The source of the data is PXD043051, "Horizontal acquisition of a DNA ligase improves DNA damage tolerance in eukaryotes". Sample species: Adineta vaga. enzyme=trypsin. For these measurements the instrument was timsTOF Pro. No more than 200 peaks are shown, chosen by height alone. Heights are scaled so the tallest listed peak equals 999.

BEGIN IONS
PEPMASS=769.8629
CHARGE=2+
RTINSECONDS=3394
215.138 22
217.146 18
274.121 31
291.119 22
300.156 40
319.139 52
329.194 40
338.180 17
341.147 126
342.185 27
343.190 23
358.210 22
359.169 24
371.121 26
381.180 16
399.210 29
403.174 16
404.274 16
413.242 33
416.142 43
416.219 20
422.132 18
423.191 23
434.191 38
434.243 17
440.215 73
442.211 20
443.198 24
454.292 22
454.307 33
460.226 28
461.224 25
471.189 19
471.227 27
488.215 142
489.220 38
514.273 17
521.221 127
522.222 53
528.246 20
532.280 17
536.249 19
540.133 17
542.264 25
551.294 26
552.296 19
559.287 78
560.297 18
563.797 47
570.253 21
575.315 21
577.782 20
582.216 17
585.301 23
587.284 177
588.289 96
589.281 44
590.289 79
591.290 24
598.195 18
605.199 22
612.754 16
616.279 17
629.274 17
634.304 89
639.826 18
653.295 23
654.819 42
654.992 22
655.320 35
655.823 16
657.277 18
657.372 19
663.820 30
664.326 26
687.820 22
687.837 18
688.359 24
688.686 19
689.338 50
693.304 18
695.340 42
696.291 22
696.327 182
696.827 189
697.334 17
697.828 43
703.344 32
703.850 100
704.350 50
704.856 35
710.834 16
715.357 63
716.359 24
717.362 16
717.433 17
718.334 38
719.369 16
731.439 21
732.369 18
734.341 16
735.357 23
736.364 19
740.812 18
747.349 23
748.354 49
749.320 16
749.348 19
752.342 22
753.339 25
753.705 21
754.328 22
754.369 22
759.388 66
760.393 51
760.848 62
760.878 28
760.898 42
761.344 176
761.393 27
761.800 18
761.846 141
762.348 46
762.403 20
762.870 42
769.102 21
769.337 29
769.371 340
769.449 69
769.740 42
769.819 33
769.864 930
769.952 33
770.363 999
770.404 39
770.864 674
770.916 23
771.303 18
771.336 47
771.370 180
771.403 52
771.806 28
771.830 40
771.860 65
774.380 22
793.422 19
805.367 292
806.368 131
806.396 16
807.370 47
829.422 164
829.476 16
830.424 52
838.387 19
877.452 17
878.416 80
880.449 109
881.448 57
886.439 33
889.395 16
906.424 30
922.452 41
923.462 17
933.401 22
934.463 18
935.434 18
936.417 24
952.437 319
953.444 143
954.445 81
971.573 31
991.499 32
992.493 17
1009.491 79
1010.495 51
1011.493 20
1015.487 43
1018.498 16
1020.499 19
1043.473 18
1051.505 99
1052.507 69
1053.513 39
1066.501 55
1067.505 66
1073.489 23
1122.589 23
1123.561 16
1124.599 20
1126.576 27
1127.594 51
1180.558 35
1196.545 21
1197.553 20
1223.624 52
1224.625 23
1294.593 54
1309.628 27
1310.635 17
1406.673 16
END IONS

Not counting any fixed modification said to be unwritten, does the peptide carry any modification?
Modifications to report: none.

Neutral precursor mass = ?
1537.711 Da [(m/z − 1.00728) × 2].

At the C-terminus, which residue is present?
Residue: lysine (K).

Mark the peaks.
y4 434.191 | y5 521.221 | y6 634.304 | y7 748.354 | y8 805.367 | y9 952.437 | y10 1051.505 | y11 1180.558 | y12 1294.593 | y13^2 696.327 | b3 359.169 | b4 488.215 | b5 587.284 | b9 1018.498 | y13-NH3^2 687.820 | b4-NH3 471.189 | b5-NH3 570.253 | a5 559.287 | prec-H2O^2 760.848 | prec-NH3^2 761.344 | prec^2 769.864 | internal-FGN 319.139 | internal-PNE 341.147 | internal-PNEV 440.215 | b4 13C 489.220 | y5 13C 522.222 | b5 13C 588.289 | y13^2 13C 696.827 | y13^2 13C2 697.334 | prec-NH3^2 13C 761.846 | prec-NH3^2 13C2 762.348 | prec^2 13C 770.363 | prec^2 13C2 770.864 | y8 13C 806.368 | y8 13C2 807.370 | y9 13C 953.444 | y9 13C2 954.445 | y10 13C 1052.507 | y10 13C2 1053.513

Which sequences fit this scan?
FPNEVFGNISDDGK - 99%
Apparently also in the isolation window: SNITLESEINVYR, charge 2, m/z 769.40; its peaks: y2 338.180 | y4 551.294 | y6 793.422 | y7 880.449 | y8 1009.491 | y10 1223.624